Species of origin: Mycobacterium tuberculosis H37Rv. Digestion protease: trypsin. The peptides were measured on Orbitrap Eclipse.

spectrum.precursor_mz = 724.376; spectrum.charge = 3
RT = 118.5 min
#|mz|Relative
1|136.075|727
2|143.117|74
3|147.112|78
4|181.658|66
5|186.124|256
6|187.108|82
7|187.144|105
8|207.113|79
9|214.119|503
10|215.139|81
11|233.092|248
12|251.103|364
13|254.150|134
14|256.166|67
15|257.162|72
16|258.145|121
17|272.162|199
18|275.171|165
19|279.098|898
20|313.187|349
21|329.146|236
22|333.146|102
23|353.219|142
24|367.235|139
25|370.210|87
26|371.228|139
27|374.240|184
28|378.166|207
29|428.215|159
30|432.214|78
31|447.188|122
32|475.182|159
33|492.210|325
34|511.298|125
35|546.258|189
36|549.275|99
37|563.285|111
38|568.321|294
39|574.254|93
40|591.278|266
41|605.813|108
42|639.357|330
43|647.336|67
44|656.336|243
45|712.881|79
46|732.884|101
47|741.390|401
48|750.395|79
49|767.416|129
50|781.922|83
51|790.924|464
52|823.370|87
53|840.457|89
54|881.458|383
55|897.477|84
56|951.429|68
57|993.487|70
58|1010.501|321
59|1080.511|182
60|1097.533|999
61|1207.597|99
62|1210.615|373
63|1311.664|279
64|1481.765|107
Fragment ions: 147.112 (y1), 275.171 (y2), 374.240 (y3), 511.298 (y4), 568.321 (y5), 639.357 (y6), 767.416 (y7), 881.458 (y8), 1010.501 (y9), 1097.533 (y10), 549.275 (y10^2), 1210.615 (y11), 605.813 (y11^2), 1311.664 (y12), 656.336 (y12^2), 712.881 (y13^2), 1481.765 (y14), 741.390 (y14^2), 790.924 (y15^2), 840.457 (y16^2), 897.477 (y17^2), 279.098 (b2), 378.166 (b3), 492.210 (b4), 591.278 (b5), 257.162 (y2-18), 258.145 (y2-17), 750.395 (y7-17), 1080.511 (y10-17), 647.336 (y12-18^2), 781.922 (y15-18^2), 475.182 (b4-17), 574.254 (b5-17), 251.103 (a2), 563.285 (a5), 186.124 (VN-28 internal), 187.144 (LT-28 internal), 214.119 (VN internal), 215.139 (LT internal), 254.150 (GLT-18 internal), 256.166 (VVG internal), 272.162 (GLT internal), 313.187 (VNV internal), 329.146 (DVN internal), 370.210 (NVVG internal), 371.228 (VGLT internal), 428.215 (DVNV internal), 136.075 (Y immonium)
Likeliest peptide: YDVNVVGLTLSENQAGHVQK
Estimated confidence: near certain
Close rivals: none close
Mods: none
Chemical formula: C94H151N27O32
Intensity explained: 87%
Bond coverage: 18 of 19
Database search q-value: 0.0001
Source protein: Cyclopropane mycolic acid synthase 3 (pcaA, P9WPB3)
Location: 86-105
Stretches of unproven order: Y1-D2